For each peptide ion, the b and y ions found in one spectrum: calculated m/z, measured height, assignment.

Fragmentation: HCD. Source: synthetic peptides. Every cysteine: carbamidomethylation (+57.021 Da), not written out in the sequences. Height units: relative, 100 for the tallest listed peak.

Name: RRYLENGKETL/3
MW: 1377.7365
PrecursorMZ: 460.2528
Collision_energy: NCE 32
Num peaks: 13
132.10 23 y1
157.11 2 b2^2
233.15 28 y2
359.70 7 b5^2
416.72 9 b6^2
445.24 42 b7^2
452.24 2 y8^2
509.28 100 b8^2
573.80 68 b9^2
624.33 12 b10^2
661.35 2 y6
718.40 2 b5
889.46 2 b7

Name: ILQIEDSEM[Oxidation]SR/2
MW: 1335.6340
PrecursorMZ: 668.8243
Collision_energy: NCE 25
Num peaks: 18
175.12 3 y1
227.18 44 b2
262.15 8 y2
355.23 97 b3
409.19 9 y3
435.17 5 y7^2
468.32 14 b4
538.23 18 y4
555.74 61 y9^2
597.36 8 b5
612.28 21 y10^2
625.26 28 y5
712.39 3 b6
740.29 50 y6
869.33 100 y7
982.41 96 y8
1110.47 49 y9
1223.56 5 y10

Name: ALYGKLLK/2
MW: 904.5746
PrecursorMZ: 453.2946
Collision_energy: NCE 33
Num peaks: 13
147.11 13 y1
185.13 23 b2
260.20 9 y2
361.23 23 y6^2
373.28 14 y3
417.78 12 y7^2
501.38 6 y4
533.31 2 b5
558.40 48 y5
646.39 6 b6
721.46 100 y6
759.48 1 b7
834.54 6 y7

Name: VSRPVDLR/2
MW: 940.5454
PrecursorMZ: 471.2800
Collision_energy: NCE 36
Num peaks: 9
175.12 21 y1
187.11 2 b2
288.20 100 y2
300.18 3 y5^2
343.21 14 b3
539.33 2 b5
599.35 15 y5
654.36 59 b6
767.44 2 b7

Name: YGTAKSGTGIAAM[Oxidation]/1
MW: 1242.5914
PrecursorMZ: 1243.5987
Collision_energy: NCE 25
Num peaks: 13
393.18 6 b4
521.27 13 b5
608.30 26 b6
636.30 8 y7
665.33 13 b7
723.33 29 y8
766.37 32 b8
823.39 17 b9
851.43 22 y9
922.47 7 y10
936.48 96 b10
1007.52 67 b11
1078.55 100 b12

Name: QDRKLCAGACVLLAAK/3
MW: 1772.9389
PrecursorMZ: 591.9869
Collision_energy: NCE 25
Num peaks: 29
147.11 97 y1
218.15 57 y2
244.09 12 b2
289.19 51 y3
321.19 9 b5^2
387.73 8 y7^2
401.21 46 b6^2
402.27 30 y4
436.72 52 b7^2
465.23 9 b8^2
500.75 49 b9^2
515.36 41 y5
528.29 6 b4
567.29 30 y11^2
580.77 34 b10^2
614.42 42 y6
623.84 12 y12^2
630.30 70 b11^2
641.37 18 b5
686.84 100 b12^2
743.39 73 b13^2
765.93 23 y14^2
774.45 74 y7
778.91 99 b14^2
814.42 69 b15^2
823.45 23 y15^2
845.49 37 y8
902.51 84 y9
973.55 55 y10

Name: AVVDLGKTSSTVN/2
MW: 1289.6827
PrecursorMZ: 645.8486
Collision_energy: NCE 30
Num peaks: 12
171.11 100 b2
270.18 17 b3
385.21 28 b4
498.29 13 b5
555.31 8 b6
736.38 8 y7
793.41 44 y8
871.49 6 b9
906.49 21 y9
958.52 12 b10
1021.52 35 y10
1120.58 23 y11

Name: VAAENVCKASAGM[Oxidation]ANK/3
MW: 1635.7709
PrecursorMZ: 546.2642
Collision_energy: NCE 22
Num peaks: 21
171.11 23 b2
242.15 4 b3
371.19 2 b4
436.72 1 b8^2
447.23 2 y9^2
472.24 5 b9^2
485.24 1 b5
515.75 4 b10^2
527.24 7 y10^2
536.25 8 y5
551.27 2 b11^2
576.78 3 y11^2
584.30 2 b6
607.29 5 y6
633.80 11 y12^2
694.32 6 y7
698.32 13 y13^2
733.84 100 y14^2
744.33 1 b7
765.36 2 y8
769.36 38 y15^2

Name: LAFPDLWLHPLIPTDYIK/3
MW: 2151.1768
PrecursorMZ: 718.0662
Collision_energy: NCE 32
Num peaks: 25
147.11 22 y1
185.13 100 b2
260.20 14 y2
332.20 12 b3
368.70 5 y6^2
423.26 17 y3
530.31 12 y9^2
538.29 4 y4
544.28 1 b5
598.84 11 y10^2
639.33 2 y5
655.38 2 y11^2
657.36 3 b6
736.39 52 y6
748.42 6 y12^2
804.96 10 y13^2
849.47 8 y7
862.47 10 y14^2
911.00 40 y15^2
962.56 4 y8
984.54 8 y16^2
1020.05 4 y17^2
1059.61 49 y9
1196.67 16 y10
1309.75 4 y11

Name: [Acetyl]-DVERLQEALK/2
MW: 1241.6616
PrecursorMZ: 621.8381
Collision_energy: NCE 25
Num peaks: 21
147.11 29 y1
257.11 4 b2
260.20 15 y2
331.23 17 y3
386.16 2 b3
392.20 2 b6^2
429.26 11 y7^2
456.72 13 b7^2
460.28 5 y4
492.24 7 b8^2
493.79 3 y8^2
542.26 3 b4
543.32 100 y9^2
588.34 2 y5
655.34 5 b5
701.42 3 y6
783.40 8 b6
912.44 31 b7
983.48 41 b8
986.56 2 y8
1096.56 42 b9

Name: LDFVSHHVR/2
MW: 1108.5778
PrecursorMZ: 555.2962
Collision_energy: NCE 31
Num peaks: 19
175.12 30 y1
229.12 26 b2
274.19 14 y2
274.66 5 y4^2
318.17 18 y5^2
367.71 17 y6^2
376.19 39 b3
411.25 30 y3
441.24 84 y7^2
475.26 4 b4
498.75 46 y8^2
548.31 30 y4
635.34 100 y5
699.35 4 b6
734.41 33 y6
836.40 6 b7
881.47 24 y7
935.47 5 b8
996.50 16 y8

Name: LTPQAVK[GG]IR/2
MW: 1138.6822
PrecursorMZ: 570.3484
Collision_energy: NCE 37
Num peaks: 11
175.12 22 y1
215.14 9 b2
288.20 8 y2
414.76 1 y6^2
463.28 31 y7^2
530.34 20 y3
629.41 32 y4
700.45 100 y5
828.51 57 y6
925.56 56 y7
1026.61 1 y8